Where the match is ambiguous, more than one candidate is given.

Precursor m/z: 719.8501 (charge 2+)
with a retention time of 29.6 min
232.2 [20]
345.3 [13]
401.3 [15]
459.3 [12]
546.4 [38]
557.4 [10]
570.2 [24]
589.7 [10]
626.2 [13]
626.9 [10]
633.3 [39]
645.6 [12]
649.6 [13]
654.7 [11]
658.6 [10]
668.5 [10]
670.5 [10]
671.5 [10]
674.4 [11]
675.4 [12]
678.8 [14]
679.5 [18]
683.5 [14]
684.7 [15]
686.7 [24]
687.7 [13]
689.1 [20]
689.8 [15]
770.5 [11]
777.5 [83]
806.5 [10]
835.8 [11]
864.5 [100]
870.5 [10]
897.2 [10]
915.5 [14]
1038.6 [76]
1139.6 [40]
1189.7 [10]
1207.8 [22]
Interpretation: VSITC(+71.04)SGSSSNIGR
Confidence: strong, 90%
Chemical formula: C56H99N19O23S | Calculated monoisotopic mass: 1437.6882 Da | Share of listed intensity explained: 60% | Backbone bonds with an ion: 11 of 13 | Order not fixed by the main ion series: G7-S8, G13-R14
Fragment assignments:
232.2  y2+
345.3  y3+
401.3  b4+
459.3  y4+
546.4  y5+
557.4  b5-H2O+
626.9  y12++
633.3  y6+
670.5  y13++
777.5  y8+
806.5  b8+
864.5  y9+
1038.6  y10+
1139.6  y11+
1207.8  b12+

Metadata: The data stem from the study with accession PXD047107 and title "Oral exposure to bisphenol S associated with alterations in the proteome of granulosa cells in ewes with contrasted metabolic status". Organism(s): Ovis aries. Experimental condition: strain: Ile-de-France; material: granulosa cells from preovulatory follicles; fraction: gel band 1. The digesting enzyme was trypsin. Which instrument? LTQ Orbitrap Velos. Fragments were measured at unit resolution, so match them within 0.5 m/z.